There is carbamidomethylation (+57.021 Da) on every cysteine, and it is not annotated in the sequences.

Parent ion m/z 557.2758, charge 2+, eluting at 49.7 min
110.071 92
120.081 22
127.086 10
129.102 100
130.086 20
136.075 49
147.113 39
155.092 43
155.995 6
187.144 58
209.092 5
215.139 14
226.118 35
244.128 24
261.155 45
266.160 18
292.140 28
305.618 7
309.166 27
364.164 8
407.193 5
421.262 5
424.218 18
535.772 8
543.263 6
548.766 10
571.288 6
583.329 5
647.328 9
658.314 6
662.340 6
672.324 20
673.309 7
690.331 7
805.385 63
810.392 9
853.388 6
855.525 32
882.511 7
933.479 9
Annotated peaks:
129.102,y1-H2O
110.071,imm(H)
805.385,y6
136.075,imm(Y)
261.155,y2
147.113,y1
292.140,b2-NH3
309.166,b2
244.128,y2-NH3
120.081,imm(F)
672.324,b5-H2O
130.086,y1-NH3
424.218,y3
548.766,precursor-NH3^2
673.309,b5-NH3
690.331,b5
853.388,b6
571.288,y4
658.314,y5
662.340,a5
543.263,b4
407.193,y3-NH3
Likeliest peptide: HK[Carbamyl]FSFYNK [0.75]; [Carbamyl]-HKFSFYNK [0.15]
Positional isomers that this scan does not fully resolve.
Protein: Titin (Ttn, A2ASS6)
Neutral mass: 1112.537 Da

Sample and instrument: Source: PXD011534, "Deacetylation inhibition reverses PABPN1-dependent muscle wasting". Organism of origin: Mus musculus. Conditions of this sample: genotype: PABPN1 knockdown (shRNA); extract: acetyl-lysine peptide enrichment. The protease used was trypsin. The instrument in this experiment was Q Exactive.